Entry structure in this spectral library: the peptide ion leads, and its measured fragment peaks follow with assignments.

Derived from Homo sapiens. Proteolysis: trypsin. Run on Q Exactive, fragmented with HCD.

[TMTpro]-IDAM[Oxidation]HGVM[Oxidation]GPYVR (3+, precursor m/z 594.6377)
110.071: 100 imm H
120.081: 5
158.092: 4 y1-NH3
159.100: 4
175.119: 19 y1
195.088: 8 internal HG
230.170: 7
274.187: 4 y2
305.214: 6 cleaved tag
390.303: 9 a1
398.735: 7
412.732: 7
418.298: 19 b1
430.734: 4
441.243: 14
444.731: 4 b5++
473.242: 6 b6++
476.780: 4
484.260: 4
505.330: 7 a2
508.780: 4
517.277: 4 y4-NH3
532.287: 5
533.325: 36 b2
534.302: 4 y4
574.298: 4 y5-NH3
576.367: 5 a3
591.325: 18 y5
604.362: 45 b3
647.338: 4
653.380: 4
674.361: 29 y6-CH4SO
687.399: 27 b4-CH4SO
738.360: 4 y6
751.397: 14 b4
773.430: 13 y7-CH4SO
830.451: 49 y8-CH4SO
894.449: 7 y8
967.510: 12 y9-CH4SO
1236.615: 4
P(correct): 99%

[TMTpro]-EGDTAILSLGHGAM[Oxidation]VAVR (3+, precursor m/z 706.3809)
101.071: 13
110.071: 46 imm H
167.092: 10 internal GH-CO
175.119: 25 y1
195.087: 12 internal GH
230.170: 10
244.092: 10
305.213: 20 cleaved tag
380.693: 11
388.287: 14
396.727: 9 y8-CH4SO++
407.719: 8
428.726: 10 y8++
434.256: 21 b1
451.319: 9
461.303: 13
491.277: 9 b2
535.303: 25
554.382: 17
598.364: 8 y6-CH4SO
606.304: 28 b3
634.372: 40
649.455: 11
655.387: 48 y7-CH4SO
667.466: 14
689.339: 14 b4-H2O
719.385: 15 y7
750.393: 11 a5
762.430: 30
778.388: 100 b5
792.445: 16 y8-CH4SO
849.467: 49 y9-CH4SO
863.478: 14 a6
891.472: 43 b6
913.468: 9 y9
962.551: 12 y10-CH4SO
1004.556: 9 b7
1049.583: 34 y11-CH4SO
1073.575: 8 b8-H2O
1162.666: 20 y12-CH4SO
P(correct): 99%

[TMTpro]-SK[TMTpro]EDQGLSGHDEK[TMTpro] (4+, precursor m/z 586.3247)
101.071: 7 imm Q
102.055: 7 imm E
110.072: 100 imm H
136.062: 6
136.076: 26
167.093: 9 internal GH-CO
173.150: 7
175.119: 13
195.088: 9 internal GH
230.170: 26
253.093: 8 internal HD
255.145: 8
272.171: 7
305.214: 21 cleaved tag
323.226: 7
388.288: 12
392.246: 6 b1
397.147: 6 internal SGHD
416.727: 13 y4++
434.257: 7
451.320: 33 y1
477.298: 6 b3++
532.288: 17
534.813: 20 b4++
562.354: 7 y2-H2O
580.363: 29 y2
598.843: 6 b5++
627.353: 28 b6++
650.373: 9
669.896: 8
683.893: 12 b7++
695.396: 31 y3
709.356: 7
730.058: 9
741.356: 10
752.370: 14
755.923: 7 b9++
913.505: 8
976.498: 8 y6
1017.524: 10
P(correct): 99%